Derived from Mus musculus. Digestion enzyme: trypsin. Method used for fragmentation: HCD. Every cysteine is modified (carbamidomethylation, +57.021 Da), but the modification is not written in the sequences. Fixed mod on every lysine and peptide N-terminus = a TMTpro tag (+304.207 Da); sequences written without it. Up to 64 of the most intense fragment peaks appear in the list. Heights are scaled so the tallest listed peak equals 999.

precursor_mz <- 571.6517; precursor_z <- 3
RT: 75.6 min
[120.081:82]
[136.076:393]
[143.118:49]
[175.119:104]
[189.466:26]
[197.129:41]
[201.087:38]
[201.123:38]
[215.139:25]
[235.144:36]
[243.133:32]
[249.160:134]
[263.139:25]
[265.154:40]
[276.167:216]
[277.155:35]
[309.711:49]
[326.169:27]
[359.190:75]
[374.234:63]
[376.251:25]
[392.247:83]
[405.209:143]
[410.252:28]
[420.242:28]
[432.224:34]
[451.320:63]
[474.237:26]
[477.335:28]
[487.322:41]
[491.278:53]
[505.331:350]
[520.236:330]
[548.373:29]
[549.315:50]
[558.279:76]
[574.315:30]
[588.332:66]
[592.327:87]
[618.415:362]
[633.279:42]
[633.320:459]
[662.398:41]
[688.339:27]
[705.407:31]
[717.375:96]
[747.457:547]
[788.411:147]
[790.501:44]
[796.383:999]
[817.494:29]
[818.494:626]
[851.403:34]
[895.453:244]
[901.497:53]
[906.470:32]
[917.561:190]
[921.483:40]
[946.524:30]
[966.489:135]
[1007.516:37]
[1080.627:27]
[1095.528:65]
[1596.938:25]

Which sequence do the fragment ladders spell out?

The precursor's neutral mass is 1711.933 Da, given m/z 571.6517 and charge 3+.

From the C-terminus, the y series, with water plus one proton (19.018) as its origin:
y1 175.119: +156.101 = R
y2 276.167: +101.048 = T
y3 405.209: +129.042 = E
y4 520.236: +115.027 = D
y5 633.320: +113.084 = L/I
y6 796.383: +163.063 = Y
y7 895.453: +99.070 = V
y8 966.489: +71.036 = A
y9 1095.528: +129.039 = E
End of the y ladder to MH+: 617.41 = residues left unassigned

b ladder from the N-terminus, baseline proton = 1.007:
b1 392.247: +391.240 = S with the terminal +304.21
b2 505.331: +113.084 = L/I
b3 618.415: +113.084 = L/I
b4 747.457: +129.042 = E
b5 818.494: +71.037 = A
b6 917.561: +99.067 = V
b7 1080.627: +163.066 = Y

The matching peptide is SLLEAVYIDETR; 1711.932 Da is its calculated mass. Note that the steps do not separate L from I.

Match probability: 99%
Explained peaks:
175.119 y1+
276.167 y2+
405.209 y3+
520.236 y4+
633.320 y5+
796.383 y6+
895.453 y7+
966.489 y8+
1095.528 y9+
392.247 b1+
505.331 b2+
618.415 b3+
747.457 b4+
818.494 b5+
917.561 b6+
1080.627 b7+
487.322 b2-H2O+
477.335 a2+
790.501 a5+
201.087 int. EA
215.139 int. LE-CO
235.144 int. VY-CO
243.133 int. LE
249.160 int. YI-CO
263.139 int. VY
277.155 int. YI
136.076 immonium Y